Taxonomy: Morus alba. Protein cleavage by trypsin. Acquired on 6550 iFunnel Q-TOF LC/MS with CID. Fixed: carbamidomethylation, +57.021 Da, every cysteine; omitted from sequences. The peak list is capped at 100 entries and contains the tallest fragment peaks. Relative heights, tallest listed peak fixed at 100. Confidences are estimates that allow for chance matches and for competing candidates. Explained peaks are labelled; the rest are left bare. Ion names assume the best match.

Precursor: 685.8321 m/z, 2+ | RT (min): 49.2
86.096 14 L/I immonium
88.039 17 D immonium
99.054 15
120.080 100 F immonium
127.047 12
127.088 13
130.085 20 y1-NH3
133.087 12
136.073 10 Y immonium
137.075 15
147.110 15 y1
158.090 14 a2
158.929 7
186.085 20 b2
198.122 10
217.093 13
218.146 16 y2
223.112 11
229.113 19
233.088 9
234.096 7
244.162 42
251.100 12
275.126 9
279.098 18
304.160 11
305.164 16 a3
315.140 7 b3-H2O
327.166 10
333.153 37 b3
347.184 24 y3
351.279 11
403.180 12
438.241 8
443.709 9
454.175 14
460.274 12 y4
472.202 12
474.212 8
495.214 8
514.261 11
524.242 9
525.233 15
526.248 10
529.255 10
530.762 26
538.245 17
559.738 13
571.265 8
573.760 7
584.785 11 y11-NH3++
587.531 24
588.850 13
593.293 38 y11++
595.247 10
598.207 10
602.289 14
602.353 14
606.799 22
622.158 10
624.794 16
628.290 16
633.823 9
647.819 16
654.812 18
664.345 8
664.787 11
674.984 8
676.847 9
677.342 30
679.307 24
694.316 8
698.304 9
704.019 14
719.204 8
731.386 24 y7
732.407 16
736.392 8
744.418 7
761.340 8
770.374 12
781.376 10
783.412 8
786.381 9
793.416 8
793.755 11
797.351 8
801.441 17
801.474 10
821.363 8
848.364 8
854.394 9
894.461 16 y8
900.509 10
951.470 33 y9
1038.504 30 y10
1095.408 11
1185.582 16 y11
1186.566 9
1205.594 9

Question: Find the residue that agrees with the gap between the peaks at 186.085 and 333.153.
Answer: The spacing of 147.068 matches phenylalanine (F), whose residue mass is 147.068.

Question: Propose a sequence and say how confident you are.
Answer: NAFSGYGDVIEAK 0.99